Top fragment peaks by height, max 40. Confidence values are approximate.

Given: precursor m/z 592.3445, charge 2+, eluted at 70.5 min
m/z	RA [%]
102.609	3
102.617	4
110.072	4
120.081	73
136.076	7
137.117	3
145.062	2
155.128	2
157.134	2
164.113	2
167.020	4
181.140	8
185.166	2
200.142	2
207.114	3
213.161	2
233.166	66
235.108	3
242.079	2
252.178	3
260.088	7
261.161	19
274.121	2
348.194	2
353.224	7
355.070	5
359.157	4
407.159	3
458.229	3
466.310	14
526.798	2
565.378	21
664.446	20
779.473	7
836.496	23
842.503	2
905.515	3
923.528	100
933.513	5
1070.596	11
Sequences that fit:
* LFSGDVVLTAR[Label:13C(6)]	99%
Molecular formula: C47[13C]6H88N14O16; Calculated monoisotopic mass: 1182.6704 Da; Precursor error: +3.4 ppm; Source protein: Carbonyl reductase [NADPH] 1 (CBR1, P16152); Observed mass: 1182.674 Da; Order taken from the database: none
Fragment ions: 181.140 = y(1), 252.178 = y(2), 353.224 = y(3), 466.310 = y(4), 565.378 = y(5), 664.446 = y(6), 779.473 = y(7), 836.496 = y(8), 923.528 = y(9), 1070.596 = y(10), 261.161 = b(2), 348.194 = b(3), 164.113 = y(1)-NH3, 905.515 = y(9)-H2O, 526.798 = y(10)-H2O^2, 233.166 = a(2), 145.062 = internal-SG, 185.166 = internal-VL-CO, 207.114 = internal-FS-CO, 213.161 = internal-VL, 235.108 = internal-FS, 242.079 = internal-SGD-H2O, 260.088 = internal-SGD, 359.157 = internal-SGDV, 407.159 = internal-FSGD, 120.081 = imm F

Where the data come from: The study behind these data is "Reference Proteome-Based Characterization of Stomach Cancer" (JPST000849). The sample was sourced from Homo sapiens. Experimental condition: strain: SNU-16; material: cells; health: stomach cancer; fraction: fraction 6. Proteolytic enzyme: trypsin. Instrument: Q Exactive; fragmentation: HCD.